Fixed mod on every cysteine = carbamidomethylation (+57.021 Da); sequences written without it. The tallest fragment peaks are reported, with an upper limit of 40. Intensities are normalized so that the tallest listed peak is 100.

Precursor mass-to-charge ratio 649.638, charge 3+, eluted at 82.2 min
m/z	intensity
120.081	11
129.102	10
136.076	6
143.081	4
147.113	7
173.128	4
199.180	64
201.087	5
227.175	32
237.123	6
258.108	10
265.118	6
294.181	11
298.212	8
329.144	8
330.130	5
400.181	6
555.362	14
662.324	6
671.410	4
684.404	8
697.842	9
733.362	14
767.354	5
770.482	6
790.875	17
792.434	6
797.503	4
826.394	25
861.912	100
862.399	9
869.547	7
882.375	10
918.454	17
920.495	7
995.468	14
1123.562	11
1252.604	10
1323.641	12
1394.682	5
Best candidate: VAEACDCDASAIEPAIVR 60%
Precursor neutral mass: 1945.892 Da
Labelled peaks:
y5: 555.362
y6: 684.404
y7: 797.503
Probable second peptide in the scan: LLAADAAAEKLDQTDEFK, charge 3, m/z 650.33; its peaks: y1 147.113, b2 227.175, y2 294.181, b3 298.212, y6 767.354, y8 995.468, y9 1123.562, y10 1252.604, y11 1323.641, y12 1394.682

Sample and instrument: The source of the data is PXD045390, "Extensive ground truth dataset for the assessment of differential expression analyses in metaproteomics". Peptides were generated by digestion with trypsin. Acquisition details: instrument Orbitrap Exploris 480, fragmentation HCD.